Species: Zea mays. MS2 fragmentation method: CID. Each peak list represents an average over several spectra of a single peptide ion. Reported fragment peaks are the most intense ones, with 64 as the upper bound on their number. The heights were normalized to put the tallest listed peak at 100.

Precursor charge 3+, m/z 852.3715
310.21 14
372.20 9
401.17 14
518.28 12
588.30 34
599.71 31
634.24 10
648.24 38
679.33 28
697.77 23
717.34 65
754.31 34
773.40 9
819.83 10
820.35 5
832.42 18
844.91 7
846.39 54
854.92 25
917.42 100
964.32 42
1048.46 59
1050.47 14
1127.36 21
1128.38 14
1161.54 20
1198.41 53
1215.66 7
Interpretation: C[+57.0215]MDAHADYYAPVLMAEEAVNER
Certainty: 0.90
Other possibilities: n/a
Modified residues: carbamidomethylation on C1 | Elemental formula: C108H163N29O37S3 | Monoisotopic mass: 2554.0927 Da | Intensity explained: 80%
Fragment assignments: 917.42 (y8); 717.34 (y6); 1048.46 (y9); 846.39 (y7); 1198.41 (b10); 964.32 (b8); 648.24 (b11++); 754.31 (b13++); 588.30 (y5); 599.71 (b10++); 679.33 (y12++); 697.77 (b12++); 1161.54 (y10); 401.17 (y3-NH3); 310.21 (int. PVL); 819.83 (b14++)